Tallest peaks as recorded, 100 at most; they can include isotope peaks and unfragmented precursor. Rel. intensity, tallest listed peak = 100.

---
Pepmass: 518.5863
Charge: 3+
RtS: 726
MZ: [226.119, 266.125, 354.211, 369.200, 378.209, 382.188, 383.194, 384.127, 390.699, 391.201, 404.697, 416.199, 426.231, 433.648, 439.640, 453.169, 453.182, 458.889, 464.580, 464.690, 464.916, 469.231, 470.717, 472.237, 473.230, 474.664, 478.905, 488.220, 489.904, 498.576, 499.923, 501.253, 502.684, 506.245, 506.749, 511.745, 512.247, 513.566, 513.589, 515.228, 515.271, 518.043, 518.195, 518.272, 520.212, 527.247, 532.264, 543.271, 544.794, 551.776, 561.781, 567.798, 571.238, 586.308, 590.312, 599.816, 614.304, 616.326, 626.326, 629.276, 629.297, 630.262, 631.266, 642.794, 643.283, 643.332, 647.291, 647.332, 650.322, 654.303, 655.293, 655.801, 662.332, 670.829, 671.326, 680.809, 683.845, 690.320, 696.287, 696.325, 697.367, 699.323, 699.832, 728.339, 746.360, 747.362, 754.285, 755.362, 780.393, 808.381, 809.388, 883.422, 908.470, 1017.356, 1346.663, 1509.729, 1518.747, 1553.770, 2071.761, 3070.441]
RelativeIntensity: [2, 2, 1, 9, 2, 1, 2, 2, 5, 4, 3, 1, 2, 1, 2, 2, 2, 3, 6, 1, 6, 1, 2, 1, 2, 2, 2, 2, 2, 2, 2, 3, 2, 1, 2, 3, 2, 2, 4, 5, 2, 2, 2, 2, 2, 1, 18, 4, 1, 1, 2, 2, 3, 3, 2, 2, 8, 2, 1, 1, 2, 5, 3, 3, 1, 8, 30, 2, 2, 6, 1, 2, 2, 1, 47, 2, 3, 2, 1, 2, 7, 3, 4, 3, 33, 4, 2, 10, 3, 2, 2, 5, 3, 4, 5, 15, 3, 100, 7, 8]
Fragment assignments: 266.125 -> internal AGH, 369.200 -> y3, 404.697 -> b7++, 470.717 -> y8++, 506.245 -> y9++, 506.749 -> y9++ 13C, 511.745 -> b9++, 512.247 -> b9++ 13C, 515.228 -> y4-NH3, 515.271 -> a4, 532.264 -> y4, 543.271 -> b4, 586.308 -> a5, 614.304 -> b5, 629.276 -> y5-H2O, 630.262 -> y5-NH3, 631.266 -> y5-NH3 13C, 643.332 -> a6, 647.291 -> y5, 654.303 -> b6-NH3, 655.293 -> y11-NH3++, 655.801 -> y11-NH3++ 13C, 671.326 -> b6, 690.320 -> b12++, 699.323 -> y12++, 728.339 -> y6-H2O, 746.360 -> y6, 747.362 -> y6 13C, 780.393 -> a7, 808.381 -> b7, 809.388 -> b7 13C, 883.422 -> y7
Sequence: RAWEAGHVDYHGR
Confidence: 0.99
Other contenders: none in contention
Modifications: none
Calculated mass: 1552.7284 Da
Explained intensity: 44%
Cleavages seen: 9 of 12
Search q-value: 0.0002
Neutral mass: 1552.737 Da
Stretches of unproven order: A2-E4, H11-G12

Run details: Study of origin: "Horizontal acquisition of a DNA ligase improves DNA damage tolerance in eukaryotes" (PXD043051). The sample was taken from Adineta vaga. Sample conditions: material: whole animal soluble protein extract. Enzymatic digestion was performed using trypsin. For these measurements the instrument was timsTOF Pro.